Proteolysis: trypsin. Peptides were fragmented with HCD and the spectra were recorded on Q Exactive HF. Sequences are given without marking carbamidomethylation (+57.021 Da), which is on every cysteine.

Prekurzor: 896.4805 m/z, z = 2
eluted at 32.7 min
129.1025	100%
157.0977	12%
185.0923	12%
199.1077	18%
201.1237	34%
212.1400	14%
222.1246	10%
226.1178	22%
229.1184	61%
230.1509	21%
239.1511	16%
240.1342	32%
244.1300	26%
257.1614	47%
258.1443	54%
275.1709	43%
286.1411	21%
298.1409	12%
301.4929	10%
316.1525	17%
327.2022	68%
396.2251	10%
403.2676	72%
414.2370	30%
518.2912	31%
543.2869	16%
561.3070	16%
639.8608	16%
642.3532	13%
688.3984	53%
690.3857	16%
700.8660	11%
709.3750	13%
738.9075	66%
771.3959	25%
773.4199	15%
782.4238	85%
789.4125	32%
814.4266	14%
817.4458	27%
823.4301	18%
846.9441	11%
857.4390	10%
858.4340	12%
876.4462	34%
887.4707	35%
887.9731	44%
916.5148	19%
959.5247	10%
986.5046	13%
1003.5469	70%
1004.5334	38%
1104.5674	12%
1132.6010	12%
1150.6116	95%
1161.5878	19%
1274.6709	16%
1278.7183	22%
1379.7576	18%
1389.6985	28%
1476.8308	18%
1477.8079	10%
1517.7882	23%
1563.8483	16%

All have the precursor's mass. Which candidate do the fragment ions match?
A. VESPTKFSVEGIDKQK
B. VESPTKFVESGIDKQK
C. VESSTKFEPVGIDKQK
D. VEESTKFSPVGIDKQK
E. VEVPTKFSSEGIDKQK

The answer is A.

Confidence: 0.99
Fragment ions: {"y2": 275.1709, "y3": 403.2676, "y4": 518.2912, "y6": 688.3984, "y7": 817.4458, "y8": 916.5148, "y9": 1003.5469, "y10": 1150.6116, "y11": 1278.7183, "y11++": 639.8608, "y12": 1379.7576, "y12++": 690.3857, "y13": 1476.8308, "y13++": 738.9075, "y14": 1563.8483, "y14++": 782.4238, "y15++": 846.9441, "b2": 229.1184, "b3": 316.1525, "b6": 642.3532, "b7": 789.4125, "b8": 876.4462, "b10": 1104.5674, "b11": 1161.5878, "b12": 1274.6709, "b13": 1389.6985, "b14": 1517.7882, "b15++": 823.4301, "y1-H2O": 129.1025, "y2-H2O": 257.1614, "y2-NH3": 258.1443, "y9-NH3": 986.5046, "y10-H2O": 1132.6010, "y14-H2O++": 773.4199, "b3-H2O": 298.1409, "b7-H2O": 771.3959, "b8-H2O": 858.4340, "b15-H2O++": 814.4266, "a2": 201.1237, "precursor-H2O++": 887.4707, "precursor-NH3++": 887.9731, "int(SP-CO)": 157.0977, "int(SP)": 185.0923, "int(PT)": 199.1077, "int(TK-H2O)": 212.1400, "int(TK)": 230.1509, "int(DK)": 244.1300, "int(SPT)": 286.1411, "int(PTK)": 327.2022, "int(SPTK)": 414.2370, "int(PTKFS)": 561.3070}